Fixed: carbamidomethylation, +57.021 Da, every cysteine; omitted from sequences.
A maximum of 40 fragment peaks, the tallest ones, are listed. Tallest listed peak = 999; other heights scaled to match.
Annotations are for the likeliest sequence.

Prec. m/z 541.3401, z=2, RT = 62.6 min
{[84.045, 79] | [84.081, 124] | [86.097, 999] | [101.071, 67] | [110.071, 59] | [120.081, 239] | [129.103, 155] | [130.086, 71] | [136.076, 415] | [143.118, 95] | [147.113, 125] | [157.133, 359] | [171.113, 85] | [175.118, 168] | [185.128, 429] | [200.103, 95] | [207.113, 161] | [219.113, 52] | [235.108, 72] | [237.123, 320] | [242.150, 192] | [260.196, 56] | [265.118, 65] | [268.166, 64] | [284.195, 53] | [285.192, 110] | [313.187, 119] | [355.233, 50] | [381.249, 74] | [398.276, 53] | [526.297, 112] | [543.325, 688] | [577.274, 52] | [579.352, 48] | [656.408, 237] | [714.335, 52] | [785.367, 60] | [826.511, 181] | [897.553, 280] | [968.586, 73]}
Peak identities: [(86.097, "L/I immonium"), (143.118, "internal GL-28"), (157.133, "a2"), (171.113, "internal GL"), (175.118, "y1"), (185.128, "b2"), (200.103, "internal AAG"), (242.150, "internal AGL"), (268.166, "internal LPG"), (284.195, "internal GLL"), (285.192, "a4"), (313.187, "b4"), (355.233, "internal AGLL"), (381.249, "internal GLLP"), (526.297, "y5-17"), (543.325, "y5"), (656.408, "y6"), (826.511, "y8"), (897.553, "y9"), (968.586, "y10")]
Top hit: LAAGLLPGTLR
Confidence: very strong, 99%
Molecular formula: C49H88N14O13; Source protein: Probable branched-chain-amino-acid aminotransferase (SAMN04488557_2902, A0A1I7NQQ0); Precursor neutral mass: 1080.666 Da

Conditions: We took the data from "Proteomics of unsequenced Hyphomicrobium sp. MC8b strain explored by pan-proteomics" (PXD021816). Species sampled: Hyphomicrobium sp. MC8b. Cell pellets lysed in LDS buffer with bead beating; short SDS-PAGE, single gel band in-gel trypsin digestion; nanoLC C18 90-min gradient on Q Exactive HF, Top20 data-dependent HCD, label-free quantification. Proteins were digested with trypsin. Spectra were acquired on Q Exactive HF.